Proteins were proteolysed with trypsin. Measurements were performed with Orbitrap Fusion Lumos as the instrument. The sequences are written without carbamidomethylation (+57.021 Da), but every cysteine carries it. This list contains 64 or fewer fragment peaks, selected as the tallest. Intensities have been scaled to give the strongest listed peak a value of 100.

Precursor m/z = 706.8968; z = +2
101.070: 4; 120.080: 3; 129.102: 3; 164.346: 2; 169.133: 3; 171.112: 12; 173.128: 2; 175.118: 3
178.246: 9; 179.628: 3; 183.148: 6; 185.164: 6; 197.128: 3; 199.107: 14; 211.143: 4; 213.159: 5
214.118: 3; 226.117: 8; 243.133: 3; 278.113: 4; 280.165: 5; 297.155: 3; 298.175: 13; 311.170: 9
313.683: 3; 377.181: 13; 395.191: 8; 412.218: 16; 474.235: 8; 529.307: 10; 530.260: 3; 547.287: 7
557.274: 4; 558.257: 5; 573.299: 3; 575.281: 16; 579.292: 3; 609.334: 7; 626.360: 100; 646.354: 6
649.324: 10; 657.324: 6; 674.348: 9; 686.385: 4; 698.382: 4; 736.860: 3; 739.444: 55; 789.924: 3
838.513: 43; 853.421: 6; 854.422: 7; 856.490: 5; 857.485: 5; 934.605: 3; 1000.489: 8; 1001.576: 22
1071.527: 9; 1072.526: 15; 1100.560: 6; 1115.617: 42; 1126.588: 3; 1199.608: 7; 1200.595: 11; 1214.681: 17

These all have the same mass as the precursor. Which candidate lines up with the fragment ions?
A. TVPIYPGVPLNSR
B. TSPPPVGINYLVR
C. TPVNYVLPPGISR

C, which is TPVNYVLPPGISR. Count of matched b and y ions: 3 for A, 1 for B and 14 for C.

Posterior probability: 99%
Annotation:
  175.118 y1
  529.307 y5
  626.360 y6
  313.683 y6++
  739.444 y7
  838.513 y8
  1001.576 y9
  1115.617 y10
  1214.681 y11
  199.107 b2
  298.175 b3
  412.218 b4
  575.281 b5
  674.348 b6
  609.334 y6-NH3
  280.165 b3-H2O
  395.191 b4-NH3
  557.274 b5-H2O
  558.257 b5-NH3
  657.324 b6-NH3
  171.112 a2
  547.287 a5
  646.354 a6
  698.382 prec-NH3++
  169.133 int(PV-CO)
  183.148 int(LP-CO)
  185.164 int(VL-CO)
  197.128 int(PV)
  211.143 int(LP)
  213.159 int(VL)
  214.118 int(VN)
  278.113 int(NY)
  311.170 int(PVN)
  377.181 int(VNY)
  474.235 int(PVNY)
  573.299 int(PVNYV)
  686.385 int(PVNYVL)